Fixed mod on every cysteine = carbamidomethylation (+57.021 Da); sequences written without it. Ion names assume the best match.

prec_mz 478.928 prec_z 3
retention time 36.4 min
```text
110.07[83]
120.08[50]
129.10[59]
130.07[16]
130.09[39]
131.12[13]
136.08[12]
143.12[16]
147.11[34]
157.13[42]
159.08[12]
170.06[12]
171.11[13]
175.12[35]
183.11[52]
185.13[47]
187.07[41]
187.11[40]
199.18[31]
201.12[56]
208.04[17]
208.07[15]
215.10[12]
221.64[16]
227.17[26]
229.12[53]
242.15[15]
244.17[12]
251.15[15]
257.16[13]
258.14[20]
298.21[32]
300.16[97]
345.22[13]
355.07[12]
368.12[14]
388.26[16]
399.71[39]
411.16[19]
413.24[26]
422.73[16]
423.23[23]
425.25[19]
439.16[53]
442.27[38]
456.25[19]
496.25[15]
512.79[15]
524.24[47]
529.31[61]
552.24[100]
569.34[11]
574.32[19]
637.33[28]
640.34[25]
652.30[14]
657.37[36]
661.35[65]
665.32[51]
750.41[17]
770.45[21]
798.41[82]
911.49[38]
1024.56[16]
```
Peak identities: y(1) +R 175.12, y(3) +GL 345.22, y(4) +P 442.27, y(4)^2 221.64, y(5) +S 529.31, y(6) +Q 657.37, y(7) +L 770.45, b(3) +HDD 368.12, b(4) +A 439.16, b(5) +L 552.24, b(6) +I 665.32, y(4)-NH3 425.25, y(6)-NH3 640.34, a(4) 411.16, a(5) 524.24, a(6) 637.33, int. ALI 298.21, int. DAL 300.16, int. DALI 413.24, imm(H) 110.07
Call: HDDALILQSPGLR
Confidence in the match: high, 99%
Could also be: none
Molecular formula: C62H103N19O20
Bond coverage: 9 of 12
Observed mass: 1433.762 Da

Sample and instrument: The digesting enzyme was trypsin. Instrument = Q Exactive; fragmentation = HCD.